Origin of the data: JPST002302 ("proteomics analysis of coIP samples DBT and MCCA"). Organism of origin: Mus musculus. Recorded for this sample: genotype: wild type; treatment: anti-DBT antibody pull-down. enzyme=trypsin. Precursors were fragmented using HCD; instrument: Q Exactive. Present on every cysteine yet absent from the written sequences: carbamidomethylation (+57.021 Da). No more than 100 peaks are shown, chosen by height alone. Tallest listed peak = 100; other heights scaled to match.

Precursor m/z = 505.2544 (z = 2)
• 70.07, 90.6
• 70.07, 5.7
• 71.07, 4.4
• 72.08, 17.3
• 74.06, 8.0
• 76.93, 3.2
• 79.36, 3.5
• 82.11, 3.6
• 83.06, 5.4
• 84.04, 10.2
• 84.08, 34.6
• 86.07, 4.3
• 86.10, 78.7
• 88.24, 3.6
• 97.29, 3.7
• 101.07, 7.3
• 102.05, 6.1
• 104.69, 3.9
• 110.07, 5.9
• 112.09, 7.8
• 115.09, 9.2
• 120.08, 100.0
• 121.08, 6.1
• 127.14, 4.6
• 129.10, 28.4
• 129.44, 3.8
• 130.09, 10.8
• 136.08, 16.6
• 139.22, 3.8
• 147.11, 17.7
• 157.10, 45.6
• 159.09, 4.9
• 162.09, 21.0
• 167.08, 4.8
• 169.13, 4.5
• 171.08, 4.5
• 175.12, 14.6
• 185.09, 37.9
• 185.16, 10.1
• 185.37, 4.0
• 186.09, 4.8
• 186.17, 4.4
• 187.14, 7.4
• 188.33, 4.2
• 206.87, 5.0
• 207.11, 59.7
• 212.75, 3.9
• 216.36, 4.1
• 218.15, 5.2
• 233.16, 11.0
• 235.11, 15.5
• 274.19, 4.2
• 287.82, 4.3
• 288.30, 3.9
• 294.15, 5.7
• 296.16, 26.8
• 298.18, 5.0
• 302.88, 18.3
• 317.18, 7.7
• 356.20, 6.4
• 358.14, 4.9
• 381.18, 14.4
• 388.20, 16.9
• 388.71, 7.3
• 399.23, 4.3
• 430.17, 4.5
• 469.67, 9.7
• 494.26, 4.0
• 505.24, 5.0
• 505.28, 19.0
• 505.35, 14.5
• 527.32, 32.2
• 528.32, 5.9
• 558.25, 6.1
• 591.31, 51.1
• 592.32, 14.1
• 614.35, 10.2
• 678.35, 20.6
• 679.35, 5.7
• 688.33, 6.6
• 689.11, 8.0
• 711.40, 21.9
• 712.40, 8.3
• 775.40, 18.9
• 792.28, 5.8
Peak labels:
- 147.11: y1 +K
- 294.15: y2 +M(ox)
- 381.18: y3 +S
- 494.26: y4 +L
- 591.31: y5 +P
- 296.16: y5(2+)
- 678.35: y6 +S
- 775.40: y7 +P
- 388.20: y7(2+)
- 235.11: b2 +FS
- 129.10: y1-H2O
- 130.09: y1-NH3
- 317.18: y3-CH4SO
- 527.32: y5-CH4SO
- 614.35: y6-CH4SO
- 711.40: y7-CH4SO
- 356.20: y7-CH4SO(2+)
- 207.11: a2
- 157.10: internal SP-CO
- 167.08: internal SP-H2O
- 185.09: internal SP
- 298.18: internal SPL
- 70.07: immonium P
- 84.08: immonium K-NH3
- 86.10: immonium L/I
- 120.08: immonium F
- 71.07: immonium P iso1
- 121.08: immonium F iso1
- 388.71: y7(2+) iso1
- 528.32: y5-CH4SO iso1
- 592.32: y5 iso1
- 679.35: y6 iso1
- 712.40: y7-CH4SO iso1
ID: FSPSPLSM(ox)K, probability 99%
Mods: oxidation on M8; Bonds covered: 7 of 8; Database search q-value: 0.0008; Observed mass: 1008.494 Da